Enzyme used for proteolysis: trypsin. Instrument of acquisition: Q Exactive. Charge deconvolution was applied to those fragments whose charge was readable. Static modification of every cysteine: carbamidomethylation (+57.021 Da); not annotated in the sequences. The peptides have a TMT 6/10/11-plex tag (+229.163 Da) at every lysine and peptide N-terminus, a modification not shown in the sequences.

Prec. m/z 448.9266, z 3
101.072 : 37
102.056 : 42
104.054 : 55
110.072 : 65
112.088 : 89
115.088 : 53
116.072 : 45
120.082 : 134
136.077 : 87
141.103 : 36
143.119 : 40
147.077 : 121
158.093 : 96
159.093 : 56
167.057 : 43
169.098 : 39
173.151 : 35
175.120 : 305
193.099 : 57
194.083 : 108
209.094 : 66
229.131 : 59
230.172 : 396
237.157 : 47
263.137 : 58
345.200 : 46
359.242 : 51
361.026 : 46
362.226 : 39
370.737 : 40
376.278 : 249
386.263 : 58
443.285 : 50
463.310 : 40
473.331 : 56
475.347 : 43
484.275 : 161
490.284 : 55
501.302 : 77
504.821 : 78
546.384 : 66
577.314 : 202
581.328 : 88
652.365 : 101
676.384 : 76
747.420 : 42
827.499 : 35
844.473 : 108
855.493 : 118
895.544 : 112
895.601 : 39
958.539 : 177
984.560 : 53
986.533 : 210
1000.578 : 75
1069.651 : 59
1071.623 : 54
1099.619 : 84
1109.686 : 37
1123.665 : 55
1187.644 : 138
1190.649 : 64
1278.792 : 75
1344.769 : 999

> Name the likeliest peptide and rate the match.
{"DRPAVSMIAR": "99%"}

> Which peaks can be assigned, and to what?
M immonium 104.054; R-NH3 immonium 112.088; y1-NH3 158.093; y1 175.120; y2-NH3 229.131; cleaved tag 230.172; b1 345.200; y3 359.242; b2-NH3 484.275; y4 490.284; b2 501.302; y5 577.314; b3-NH3 581.328; b4-NH3 652.365; y6 676.384; y7 747.420; a6 827.499; y8 844.473; b6 855.493; a7 958.539; b7 986.533; y9 1000.578; a8 1071.623; b8 1099.619; prec 1344.769

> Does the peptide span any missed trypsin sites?
None present.

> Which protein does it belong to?
Cysteine synthase (cysK1, Q0KDG7), residues 48 to 57.